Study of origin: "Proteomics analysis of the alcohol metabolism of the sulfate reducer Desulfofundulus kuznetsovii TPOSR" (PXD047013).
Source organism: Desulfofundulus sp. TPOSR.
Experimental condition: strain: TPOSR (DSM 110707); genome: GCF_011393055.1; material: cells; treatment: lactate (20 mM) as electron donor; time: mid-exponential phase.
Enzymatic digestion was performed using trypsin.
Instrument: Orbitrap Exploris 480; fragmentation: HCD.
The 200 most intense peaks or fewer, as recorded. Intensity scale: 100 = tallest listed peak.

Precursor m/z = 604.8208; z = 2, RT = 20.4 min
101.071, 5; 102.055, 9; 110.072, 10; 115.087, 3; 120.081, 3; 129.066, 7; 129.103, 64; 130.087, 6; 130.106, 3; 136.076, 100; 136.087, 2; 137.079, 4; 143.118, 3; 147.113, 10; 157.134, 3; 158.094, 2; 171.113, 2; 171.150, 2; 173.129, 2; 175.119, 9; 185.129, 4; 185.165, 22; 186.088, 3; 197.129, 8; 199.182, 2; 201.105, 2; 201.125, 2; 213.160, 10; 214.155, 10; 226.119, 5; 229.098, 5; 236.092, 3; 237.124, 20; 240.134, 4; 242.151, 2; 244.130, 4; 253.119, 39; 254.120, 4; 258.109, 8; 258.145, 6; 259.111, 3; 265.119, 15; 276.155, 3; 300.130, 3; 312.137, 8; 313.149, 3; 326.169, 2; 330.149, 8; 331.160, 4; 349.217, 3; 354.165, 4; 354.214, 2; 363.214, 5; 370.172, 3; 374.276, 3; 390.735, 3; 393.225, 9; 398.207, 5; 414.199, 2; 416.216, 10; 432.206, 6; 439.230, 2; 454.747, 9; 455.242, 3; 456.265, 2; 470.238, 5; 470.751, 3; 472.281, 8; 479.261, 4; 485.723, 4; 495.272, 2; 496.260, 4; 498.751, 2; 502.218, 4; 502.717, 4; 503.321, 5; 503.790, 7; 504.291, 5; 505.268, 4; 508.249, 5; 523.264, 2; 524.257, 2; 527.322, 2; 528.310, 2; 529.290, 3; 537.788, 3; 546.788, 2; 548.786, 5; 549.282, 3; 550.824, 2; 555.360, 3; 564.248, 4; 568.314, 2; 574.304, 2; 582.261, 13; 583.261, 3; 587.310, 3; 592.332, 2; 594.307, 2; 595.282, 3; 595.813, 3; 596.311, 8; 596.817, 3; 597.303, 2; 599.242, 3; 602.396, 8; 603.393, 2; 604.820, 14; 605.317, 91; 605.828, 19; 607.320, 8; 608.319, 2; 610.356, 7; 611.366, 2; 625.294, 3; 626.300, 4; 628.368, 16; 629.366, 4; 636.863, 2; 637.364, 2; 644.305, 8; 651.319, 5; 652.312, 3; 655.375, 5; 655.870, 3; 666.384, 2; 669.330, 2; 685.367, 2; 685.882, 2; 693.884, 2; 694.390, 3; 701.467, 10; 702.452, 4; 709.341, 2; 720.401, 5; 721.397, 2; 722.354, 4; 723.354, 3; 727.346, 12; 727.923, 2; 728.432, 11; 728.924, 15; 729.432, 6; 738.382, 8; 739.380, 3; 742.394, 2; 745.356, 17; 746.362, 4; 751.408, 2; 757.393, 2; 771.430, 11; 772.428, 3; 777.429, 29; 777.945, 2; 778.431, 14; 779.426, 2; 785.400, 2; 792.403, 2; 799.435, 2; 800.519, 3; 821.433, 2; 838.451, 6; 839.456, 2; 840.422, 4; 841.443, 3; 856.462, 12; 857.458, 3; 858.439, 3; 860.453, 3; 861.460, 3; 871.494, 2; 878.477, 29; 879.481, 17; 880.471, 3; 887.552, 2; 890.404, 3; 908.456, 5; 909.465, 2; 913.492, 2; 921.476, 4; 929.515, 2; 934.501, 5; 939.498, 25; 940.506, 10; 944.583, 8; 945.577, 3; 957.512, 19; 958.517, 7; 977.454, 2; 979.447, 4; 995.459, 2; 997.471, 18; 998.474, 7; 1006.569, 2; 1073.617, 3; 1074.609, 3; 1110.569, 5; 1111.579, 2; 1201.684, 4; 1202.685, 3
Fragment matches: 175.119 is y1, 393.225 is y3, 508.249 is y4, 607.320 is y5, 720.401 is y6, 777.429 is y7, 878.477 is y8, 1006.569 is y9, 503.790 is y9++, 331.160 is b3, 432.206 is b4, 158.094 is y1-NH3, 860.453 is y8-H2O, 495.272 is y9-NH3++, 313.149 is b3-H2O, 414.199 is b4-H2O, 595.813 is prec-H2O++, 596.311 is prec-NH3++, 604.820 is prec++, 120.081 is imm F, 504.291 is y9++ isotope, 596.817 is prec-NH3++ isotope, 608.319 is y5 isotope, 721.397 is y6 isotope, 778.431 is y7 isotope, 861.460 is y8-H2O isotope, 879.481 is y8 isotope
Potential peptides:
#1 SDKTGLVDFAR, 90%
Monoisotopic mass: 1207.6197 Da; Bond coverage: 8 of 10